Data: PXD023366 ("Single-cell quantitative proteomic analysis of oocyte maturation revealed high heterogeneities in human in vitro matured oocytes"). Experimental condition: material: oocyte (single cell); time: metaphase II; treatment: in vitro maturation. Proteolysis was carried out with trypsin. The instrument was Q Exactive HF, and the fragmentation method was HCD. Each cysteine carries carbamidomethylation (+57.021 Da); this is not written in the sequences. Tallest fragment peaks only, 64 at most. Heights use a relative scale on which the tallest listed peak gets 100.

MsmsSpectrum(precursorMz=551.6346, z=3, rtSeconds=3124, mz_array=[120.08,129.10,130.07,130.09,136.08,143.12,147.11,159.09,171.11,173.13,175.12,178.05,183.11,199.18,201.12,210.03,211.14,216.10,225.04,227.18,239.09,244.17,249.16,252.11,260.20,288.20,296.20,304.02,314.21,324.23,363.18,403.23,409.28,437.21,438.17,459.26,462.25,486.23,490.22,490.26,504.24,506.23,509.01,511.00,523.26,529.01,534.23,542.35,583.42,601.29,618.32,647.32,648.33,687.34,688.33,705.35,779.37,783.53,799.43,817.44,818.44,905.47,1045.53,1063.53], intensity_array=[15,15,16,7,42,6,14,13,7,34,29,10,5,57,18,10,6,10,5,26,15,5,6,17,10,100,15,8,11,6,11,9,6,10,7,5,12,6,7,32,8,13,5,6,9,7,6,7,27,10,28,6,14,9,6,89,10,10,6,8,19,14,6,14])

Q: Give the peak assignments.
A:
175.12 → y(1) +R
288.20 → y(2) +I
403.23 → y(3) +D
490.26 → y(4) +S
618.32 → y(5) +Q
705.35 → y(6) +S
818.44 → y(7) +L
905.47 → y(8) +S
1063.53 → y(10) +GT
227.18 → b(2) +LL
314.21 → b(3) +S
601.29 → y(5)-NH3
687.34 → y(6)-H2O
688.33 → y(6)-NH3
1045.53 → y(10)-H2O
523.26 → y(10)-H2O++
296.20 → b(3)-H2O
409.28 → b(4)-H2O
817.44 → b(8)-H2O
199.18 → a(2)
173.13 → int LS-CO
183.11 → int LS-H2O
201.12 → int LS
216.10 → int SQ
136.08 → imm. Y

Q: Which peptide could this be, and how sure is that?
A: LLSLYGTSLSQSDIR, 0.99

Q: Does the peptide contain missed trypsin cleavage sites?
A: Missed cleavages: none.

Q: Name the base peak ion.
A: m/z 288.20: y(2), the last 2 residues (IR), charge 1+.

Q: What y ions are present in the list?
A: y1, y2, y3, y4, y5, y6, y7, y8 and y10.

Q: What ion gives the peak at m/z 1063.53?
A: The peak at m/z 1063.53 belongs to y(10), i.e. the last 10 residues (GTSLSQSDIR), charge 1+.